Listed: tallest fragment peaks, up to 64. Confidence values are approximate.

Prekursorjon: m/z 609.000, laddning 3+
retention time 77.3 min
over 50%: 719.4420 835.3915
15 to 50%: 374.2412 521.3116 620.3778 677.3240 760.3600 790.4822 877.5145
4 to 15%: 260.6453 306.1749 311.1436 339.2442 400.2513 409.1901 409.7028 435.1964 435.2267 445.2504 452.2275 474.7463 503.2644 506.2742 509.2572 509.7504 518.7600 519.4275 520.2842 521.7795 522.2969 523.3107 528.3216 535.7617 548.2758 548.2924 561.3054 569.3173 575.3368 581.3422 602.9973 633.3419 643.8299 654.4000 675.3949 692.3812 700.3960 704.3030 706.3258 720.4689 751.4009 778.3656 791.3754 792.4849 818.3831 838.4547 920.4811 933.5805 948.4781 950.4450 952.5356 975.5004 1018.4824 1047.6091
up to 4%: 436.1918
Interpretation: RDYIETGLSAVVFGLGK
Posterior probability: 0.99
Next best: -
Molecular formula: C83H133N21O25
Calculated mass: 1823.9781 Da
Cleavages seen: 11 of 16
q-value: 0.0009
From protein: NADH dehydrogenase subunit L (SAMN05444388_101715, A0A1M5H5Y3)
Protein positions: 572-588
Organism: Flavobacterium johnsoniae
Observed mass: 1823.978 Da
Cleavage: one end was not made by the enzyme
Peak identities:
y4: 374.2412
b7-18^2: 409.1901
b3: 435.1964
b8^2: 474.7463
b9-18^2: 509.2572
b9-17^2: 509.7504
a4: 520.2842
y5: 521.3116
b4: 548.2758
precursor-18^3: 602.9973
y6: 620.3778
b12-18^2: 643.8299
b5: 677.3240
y7: 719.4420
b6-18: 760.3600
b6: 778.3656
y8: 790.4822
b7-17: 818.3831
b7: 835.3915
y9: 877.5145
a8: 920.4811
b8: 948.4781
b9-17: 1018.4824
y11: 1047.6091

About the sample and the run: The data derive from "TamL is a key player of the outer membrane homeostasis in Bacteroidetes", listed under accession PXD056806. Source species: Flavobacterium johnsoniae. The protease used was trypsin. Measurements were performed with timsTOF Pro as the instrument.